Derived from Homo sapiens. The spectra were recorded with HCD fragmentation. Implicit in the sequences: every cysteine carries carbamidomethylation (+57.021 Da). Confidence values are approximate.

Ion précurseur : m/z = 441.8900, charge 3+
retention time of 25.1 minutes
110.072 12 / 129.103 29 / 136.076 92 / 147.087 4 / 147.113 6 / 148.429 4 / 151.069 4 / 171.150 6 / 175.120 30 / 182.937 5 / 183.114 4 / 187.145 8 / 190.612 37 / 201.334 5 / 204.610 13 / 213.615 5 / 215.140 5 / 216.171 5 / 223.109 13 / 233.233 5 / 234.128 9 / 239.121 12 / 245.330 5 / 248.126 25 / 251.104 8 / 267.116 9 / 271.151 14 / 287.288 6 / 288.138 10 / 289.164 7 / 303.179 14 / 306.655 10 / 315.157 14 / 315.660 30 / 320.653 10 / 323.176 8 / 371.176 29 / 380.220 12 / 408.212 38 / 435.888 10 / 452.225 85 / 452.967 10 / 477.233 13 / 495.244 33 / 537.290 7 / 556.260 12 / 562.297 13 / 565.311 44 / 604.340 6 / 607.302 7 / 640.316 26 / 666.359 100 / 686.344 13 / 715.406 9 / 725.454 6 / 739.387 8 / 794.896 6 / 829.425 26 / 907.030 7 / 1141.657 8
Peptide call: RNHSYTLYNR
Match probability: 99%
PTMs: none | Theoretical neutral mass: 1322.6480 Da | Precursor mass error: +0.1 ppm | Intensity explained: 63% | Cleavages seen: 8 of 9 | Species: Homo sapiens | Measured neutral mass: 1322.648 Da
Peak annotations:
110.072 12 imm(H) / 129.103 29 none / 136.076 92 imm(Y) / 147.087 4 none / 147.113 6 none / 148.429 4 none / 151.069 4 none / 171.150 6 none / 175.120 30 y1 / 182.937 5 none / 183.114 4 none / 187.145 8 int(TL-CO) / 190.612 37 none / 201.334 5 none / 204.610 13 b3(2+) / 213.615 5 none / 215.140 5 int(TL) / 216.171 5 none / 223.109 13 int(SY-CO) / 233.233 5 none / 234.128 9 none / 239.121 12 b4-H2O(2+) / 245.330 5 none / 248.126 25 b4(2+) / 251.104 8 int(SY) / 267.116 9 none / 271.151 14 b2 / 287.288 6 none / 288.138 10 none / 289.164 7 y2 / 303.179 14 none / 306.655 10 none / 315.157 14 none / 315.660 30 none / 320.653 10 b5-H2O(2+) / 323.176 8 none / 371.176 29 b6-H2O(2+) / 380.220 12 a3 / 408.212 38 b3 / 435.888 10 p-H2O(3+) / 452.225 85 y3 / 452.967 10 none / 477.233 13 b4-H2O / 495.244 33 b4 / 537.290 7 none / 556.260 12 none / 562.297 13 none / 565.311 44 y4 / 604.340 6 none / 607.302 7 none / 640.316 26 none / 666.359 100 y5 / 686.344 13 none / 715.406 9 none / 725.454 6 none / 739.387 8 none / 794.896 6 none / 829.425 26 y6 / 907.030 7 none / 1141.657 8 none